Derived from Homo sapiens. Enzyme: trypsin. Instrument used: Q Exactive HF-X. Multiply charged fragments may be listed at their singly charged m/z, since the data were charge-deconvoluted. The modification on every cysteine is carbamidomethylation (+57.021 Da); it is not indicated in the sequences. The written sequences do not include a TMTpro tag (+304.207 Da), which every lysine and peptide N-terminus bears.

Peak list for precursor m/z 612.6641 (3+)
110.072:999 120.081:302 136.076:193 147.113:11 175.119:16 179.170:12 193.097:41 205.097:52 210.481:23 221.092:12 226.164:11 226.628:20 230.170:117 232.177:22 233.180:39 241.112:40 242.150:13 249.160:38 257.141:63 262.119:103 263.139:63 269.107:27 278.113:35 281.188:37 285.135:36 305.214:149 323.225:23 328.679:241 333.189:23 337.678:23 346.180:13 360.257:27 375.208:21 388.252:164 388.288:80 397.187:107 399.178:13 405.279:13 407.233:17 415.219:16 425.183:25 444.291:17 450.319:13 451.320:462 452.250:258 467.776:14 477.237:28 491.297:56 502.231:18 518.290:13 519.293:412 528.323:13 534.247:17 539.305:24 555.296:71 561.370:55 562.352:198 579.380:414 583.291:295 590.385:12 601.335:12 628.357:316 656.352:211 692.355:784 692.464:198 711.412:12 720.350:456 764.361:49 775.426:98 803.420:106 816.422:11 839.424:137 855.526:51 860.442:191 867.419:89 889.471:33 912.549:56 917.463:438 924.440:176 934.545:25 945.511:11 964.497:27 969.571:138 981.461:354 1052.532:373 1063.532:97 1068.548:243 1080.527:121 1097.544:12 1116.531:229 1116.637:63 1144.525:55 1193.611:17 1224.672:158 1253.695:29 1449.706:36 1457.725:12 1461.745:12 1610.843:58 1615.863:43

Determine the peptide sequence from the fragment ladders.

The uncharged mass of the precursor at m/z 612.6641 (3+) is 1834.970 Da.

y ladder, starting at 19.018 for water plus a proton, read from the C-terminus:
y1 451.320: +432.302 = K(+304.21)
y2 579.380: +128.060 = Q
y3 692.464: +113.084 = L/I
y4 855.526: +163.062 = Y
y5 912.549: +57.023 = G
y6 969.571: +57.022 = G
y7 1116.637: +147.066 = F
y8 1253.695: +137.058 = H
Delta (MH+ - last y): 582.28 = a gap (could be D + Y, or M + M(+15.99), after taking off the terminal +304.21, in either order)

From a start of one proton (1.007), the b ions read from the N-terminal end:
b1 452.250: +451.243 = M(+15.99) with the terminal +304.21
b2 583.291: +131.041 = M
b3 720.350: +137.059 = H
b4 867.419: +147.069 = F
b5 924.440: +57.021 = G
b6 981.461: +57.021 = G
b7 1144.525: +163.064 = Y
Difference between MH+ less water and the last b ion: 673.44 = a gap (residues unknown)

The matched peptide is M[Oxidation]MHFGGYIQK, calculated mass 1834.972 Da. The mass differences alone cannot distinguish L from I.

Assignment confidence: 0.98
Fragment assignments: 110.072 [Imm-H], 120.081 [Imm-F], 136.076 [Imm-Y], 193.097 [internal GY-CO], 205.097 [internal FG], 221.092 [internal GY], 226.164 [y1++], 241.112 [internal MH-CO], 242.150 [internal IQ], 257.141 [internal HF-CO], 262.119 [internal FGG], 269.107 [internal MH], 278.113 [internal GGY], 285.135 [internal HF], 305.214 [tag ion], 399.178 [internal HFGG], 425.183 [internal FGGY], 451.320 [y1+], 452.250 [b1+], 519.293 [b2-CH4SO+], 555.296 [a2+], 561.370 [y2-H2O+], 562.352 [y2-NH3+], 579.380 [y2+], 583.291 [b2+], 656.352 [b3-CH4SO+], 692.355 [a3+], 692.464 [y3+], 720.350 [b3+], 803.420 [b4-CH4SO+], 839.424 [a4+], 855.526 [y4+], 860.442 [b5-CH4SO+], 867.419 [b4+], 912.549 [y5+], 917.463 [b6-CH4SO+], 924.440 [b5+], 969.571 [y6+], 981.461 [b6+], 1080.527 [b7-CH4SO+], 1116.531 [a7+], 1116.637 [y7+], 1144.525 [b7+], 1193.611 [b8-CH4SO+], 1253.695 [y8+]